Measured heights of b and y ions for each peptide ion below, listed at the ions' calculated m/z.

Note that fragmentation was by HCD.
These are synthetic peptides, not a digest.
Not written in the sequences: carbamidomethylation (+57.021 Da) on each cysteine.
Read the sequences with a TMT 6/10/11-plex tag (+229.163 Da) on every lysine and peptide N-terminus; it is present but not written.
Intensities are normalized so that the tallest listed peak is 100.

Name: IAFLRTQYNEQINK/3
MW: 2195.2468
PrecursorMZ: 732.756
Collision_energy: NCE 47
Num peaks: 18
343.254 74 b1
376.276 53 y1
414.291 100 b2
415.776 5 b5 2+
466.300 2 b6 2+
490.319 55 y2
530.329 3 b7 2+
561.360 86 b3
603.403 16 y3
668.882 6 b9 2+
674.444 29 b4
731.461 6 y4
733.404 5 b10 2+
797.433 4 b11 2+
830.545 2 b5
860.504 2 y5
931.593 4 b6
1336.757 2 b9

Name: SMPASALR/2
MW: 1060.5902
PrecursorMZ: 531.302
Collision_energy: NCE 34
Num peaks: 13
175.119 100 y1
288.203 3 y2
317.202 28 b1
359.240 3 y3
446.272 3 y4
448.243 40 b2
545.295 1 b3
614.362 34 y6
616.333 12 b4
703.365 19 b5
745.403 13 y7
774.402 47 b6
887.486 21 b7

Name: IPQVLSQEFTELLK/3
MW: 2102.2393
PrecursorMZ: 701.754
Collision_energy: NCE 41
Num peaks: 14
343.254 55 b1
376.276 100 y1
489.360 52 y2
490.305 19 y6 2+
568.366 43 b3
602.444 25 y3
667.434 59 b4
731.486 16 y4
780.518 28 b5
832.534 14 y5
867.550 12 b6
979.603 7 y6
995.609 6 b7
1124.651 7 b8